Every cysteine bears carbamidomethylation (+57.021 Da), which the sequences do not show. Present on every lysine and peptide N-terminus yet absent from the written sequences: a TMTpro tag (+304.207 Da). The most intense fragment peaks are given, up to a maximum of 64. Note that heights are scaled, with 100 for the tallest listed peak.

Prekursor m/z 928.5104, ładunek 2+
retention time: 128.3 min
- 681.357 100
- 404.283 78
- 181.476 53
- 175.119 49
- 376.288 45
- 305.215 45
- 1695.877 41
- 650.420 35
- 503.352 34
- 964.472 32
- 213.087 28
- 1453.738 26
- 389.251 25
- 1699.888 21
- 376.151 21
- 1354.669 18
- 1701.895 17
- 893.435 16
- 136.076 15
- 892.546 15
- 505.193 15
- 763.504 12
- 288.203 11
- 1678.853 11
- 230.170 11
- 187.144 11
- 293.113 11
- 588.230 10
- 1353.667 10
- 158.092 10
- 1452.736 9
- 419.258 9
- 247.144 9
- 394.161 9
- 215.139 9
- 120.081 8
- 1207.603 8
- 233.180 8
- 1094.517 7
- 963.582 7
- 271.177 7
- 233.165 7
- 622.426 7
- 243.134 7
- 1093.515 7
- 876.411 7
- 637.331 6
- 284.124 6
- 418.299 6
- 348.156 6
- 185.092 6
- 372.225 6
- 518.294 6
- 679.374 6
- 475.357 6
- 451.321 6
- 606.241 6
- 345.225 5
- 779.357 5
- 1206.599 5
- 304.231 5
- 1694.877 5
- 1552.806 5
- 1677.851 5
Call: VVFIEAPDYETLR - confident
Calculated monoisotopic mass: 1855.0052 Da
Mass error: +0.6 ppm
Matched intensity: 73%
Cleavages seen: 11 of 12
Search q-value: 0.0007
Organism: Mus musculus
Marked peaks:
* 681.357 = y5
* 404.283 = b1
* 175.119 = y1
* 376.288 = a1
* 305.215 = intact tag
* 650.420 = b3
* 503.352 = b2
* 964.472 = y8
* 213.087 = internal PD
* 389.251 = y3
* 376.151 = internal PDY
* 893.435 = y7
* 136.076 = imm. Y
* 892.546 = b5
* 505.193 = internal PDYE
* 763.504 = b4
* 288.203 = y2
* 187.144 = internal TL-CO
* 293.113 = internal YE
* 1353.667 = y11
* 158.092 = y1-NH3
* 1452.736 = y12
* 247.144 = internal VF
* 394.161 = internal YET
* 215.139 = internal TL
* 120.081 = imm. F
* 1207.603 = y10 M+1
* 1094.517 = y9 M+1
* 963.582 = b6
* 271.177 = y2-NH3
* 622.426 = a3
* 243.134 = internal IE
* 1093.515 = y9
* 876.411 = y7-NH3
* 284.124 = internal APD
* 185.092 = internal PD-CO
* 372.225 = y3-NH3
* 518.294 = y4
* 475.357 = a2
* 606.241 = internal PDYET
* 779.357 = y6-NH3
* 1206.599 = y10

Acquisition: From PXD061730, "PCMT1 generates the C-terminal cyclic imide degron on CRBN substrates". The study's record names Homo sapiens and Mus musculus. Conditions of this sample: run type: fraction series; material: hippocampus; tmt channels: wild type and Crbn knockout mice (4 each); fraction: 7. The enzyme used for digestion was trypsin. Spectra from Orbitrap Eclipse, fragmentation method HCD.